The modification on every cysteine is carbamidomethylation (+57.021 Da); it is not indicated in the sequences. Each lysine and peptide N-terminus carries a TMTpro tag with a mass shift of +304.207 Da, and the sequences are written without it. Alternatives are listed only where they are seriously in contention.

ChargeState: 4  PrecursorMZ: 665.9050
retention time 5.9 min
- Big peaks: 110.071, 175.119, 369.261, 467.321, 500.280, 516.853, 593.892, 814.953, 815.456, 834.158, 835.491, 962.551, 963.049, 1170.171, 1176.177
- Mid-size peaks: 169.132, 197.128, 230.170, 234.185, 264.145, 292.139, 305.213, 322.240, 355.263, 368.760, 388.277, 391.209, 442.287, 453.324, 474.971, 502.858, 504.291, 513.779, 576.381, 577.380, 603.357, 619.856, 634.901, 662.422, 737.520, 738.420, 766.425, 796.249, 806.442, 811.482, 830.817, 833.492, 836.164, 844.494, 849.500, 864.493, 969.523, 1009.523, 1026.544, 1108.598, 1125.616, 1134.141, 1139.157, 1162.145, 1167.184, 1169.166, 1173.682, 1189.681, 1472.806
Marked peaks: 175.119: y1 +R; 500.280: y4 +PVE; 1026.544: y8; 513.779: y8^2+; 1125.616: y9 +V; 619.856: y10^2+ +L; 766.425: y13^2+ +GHV; 814.953: y14^2+ +P; 864.493: y15^2+ +V; 962.551: y17^2+ +PV; 737.520: b1 +K; 369.261: b1^2+; 467.321: b3^2+ +PV; 516.853: b4^2+ +V; 593.892: b6^2+ +PG; 662.422: b7^2+ +H; 474.971: b8^3+ +V; 849.500: y7-17; 1009.523: y8-17; 1108.598: y9-17; 806.442: y14-17^2+; 169.132: int PV-28; 197.128: int PV; 292.139: int PGH; 391.209: int VPGH; 504.291: int PGHVL; 603.357: int PGHVLV; 110.071: imm. H; 305.213: cleaved tag; 815.456: y14^2+ iso1; 963.049: y17^2+ iso1
Putative IDs:
1) KPVVPGHVLVCPLRPVER (0.99)
Elemental formula: C109[13C]14H208N30[15N]4O28S
Theoretical neutral mass: 2659.5969 Da
Backbone bonds with an ion: 11 of 17
Precursor neutral mass: 2659.591 Da
Order not fixed by the main ion series: P2-V3, C11-R14, P15-E17

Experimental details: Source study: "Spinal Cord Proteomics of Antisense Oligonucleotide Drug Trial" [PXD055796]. Species: Homo sapiens. Sample conditions: run type: fraction series; material: spinal cord tissue; extract: high-pH reversed-phase peptide fraction; fraction: 43. Digestion enzyme: trypsin. MS/MS on Orbitrap Astral, fragmentation by HCD.